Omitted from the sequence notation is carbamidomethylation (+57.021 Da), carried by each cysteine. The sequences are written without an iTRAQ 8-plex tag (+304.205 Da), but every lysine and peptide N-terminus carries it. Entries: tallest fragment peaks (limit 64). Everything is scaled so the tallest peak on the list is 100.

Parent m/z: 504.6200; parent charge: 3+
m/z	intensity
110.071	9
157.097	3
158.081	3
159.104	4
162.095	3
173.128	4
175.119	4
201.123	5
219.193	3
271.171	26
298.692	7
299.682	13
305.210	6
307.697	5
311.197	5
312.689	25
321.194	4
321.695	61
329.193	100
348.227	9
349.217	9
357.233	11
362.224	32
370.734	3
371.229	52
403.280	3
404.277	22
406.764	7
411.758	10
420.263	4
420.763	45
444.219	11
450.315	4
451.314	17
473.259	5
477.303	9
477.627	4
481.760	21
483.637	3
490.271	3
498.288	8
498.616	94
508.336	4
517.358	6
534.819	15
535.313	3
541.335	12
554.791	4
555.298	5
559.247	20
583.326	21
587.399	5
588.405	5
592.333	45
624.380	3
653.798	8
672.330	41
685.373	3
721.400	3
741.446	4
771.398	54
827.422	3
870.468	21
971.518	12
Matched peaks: y1 +R = 175.12, y3 +PG = 329.19, y4 +D = 444.22, y5 +N[+0.9840] = 559.25, y6 +L = 672.33, y7 +V = 771.40, y8 +V = 870.47, y9 +T = 971.52, y10(2+) +H = 554.79, b1 +V = 404.28, b2 +H = 541.34, b2(2+) = 271.17, b3(2+) +T = 321.70, b4 +V = 741.45, b4(2+) = 371.23, b5(2+) +V = 420.76, b6(2+) +L = 477.30, b7(2+) +N[+0.9840] = 534.82, b8(2+) +D = 592.33, b3-H2O = 624.38, b3-H2O(2+) = 312.69, b4-H2O(2+) = 362.22, b5-H2O(2+) = 411.76, b8-H2O(2+) = 583.33, prec-H2O(3+) = 498.62, int. TV-CO = 173.13, int. TV = 201.12, imm(H) = 110.07, tag ion = 305.21, y10(2+) M+1 = 555.30
Candidates:
1. VHTVVLN[+0.9840]DPGR [0.99]
Matched intensity: 79%; Order taken from the database: P9-G10

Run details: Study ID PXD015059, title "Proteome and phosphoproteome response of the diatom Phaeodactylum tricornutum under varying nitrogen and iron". Sample from Phaeodactylum tricornutum. Experimental condition: material: cells. Digestion enzyme: trypsin. Spectra were acquired on LTQ Orbitrap Velos.